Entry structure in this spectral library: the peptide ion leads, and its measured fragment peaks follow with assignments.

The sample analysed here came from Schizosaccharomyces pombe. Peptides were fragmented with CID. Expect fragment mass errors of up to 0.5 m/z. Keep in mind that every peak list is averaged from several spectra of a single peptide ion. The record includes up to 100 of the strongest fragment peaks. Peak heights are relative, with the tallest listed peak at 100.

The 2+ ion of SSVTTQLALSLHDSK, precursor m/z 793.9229
234.20 8 y2
349.30 16 y3
357.10 6 b4-H2O
422.20 9
440.00 7
453.10 7
468.40 9
486.30 30 y4
487.40 7 y4 iso1
499.40 6
515.40 6
550.20 6
566.30 7
571.40 7
599.50 28 y5
604.50 6 b6
606.90 7 y11^2
612.30 10
629.50 6
639.70 8
648.90 9
657.50 35 y12^2
664.30 7
666.40 7
668.40 9
681.20 15
682.70 12
683.50 11
686.40 100 y6
687.50 14 y6 iso1
699.20 14
700.60 9
706.00 7
707.30 11
717.40 14 b7
721.40 6
723.10 6
737.60 9
740.00 10
741.00 23
741.60 8
744.50 7
749.40 14
750.50 9
752.40 26
753.30 13
756.30 7
758.30 37
759.10 13
761.60 15
762.70 17
766.80 9
767.70 11
768.60 6
770.20 18
772.20 20
773.80 7
775.60 45
776.50 27
778.60 16
779.90 11
781.10 15
782.00 7
782.50 12 y7-NH3
784.60 72 precursor-H2O^2
785.50 16
839.90 6
852.50 8 y8-H2O
853.40 7
865.40 9
866.30 8
870.40 85 y8
871.40 24 y8 iso1
883.30 8
884.60 7 b9-NH3
897.70 7
901.70 10 b9
934.60 6
935.50 6
941.50 7
952.60 11
965.00 8
965.60 9 y9-H2O
970.60 13 b10-H2O
983.60 48 y9
984.60 18 y9 iso1
1088.20 7
1094.40 14
1095.70 7
1111.60 20 y10
1112.70 7 y10 iso1
1212.70 15 y11
1213.60 12 y11 iso1
1238.80 20 b12
1239.60 11
1313.80 19 y12
1314.60 7
1353.50 44 b13
1354.80 23
1440.70 8 b14
Certainty: 0.99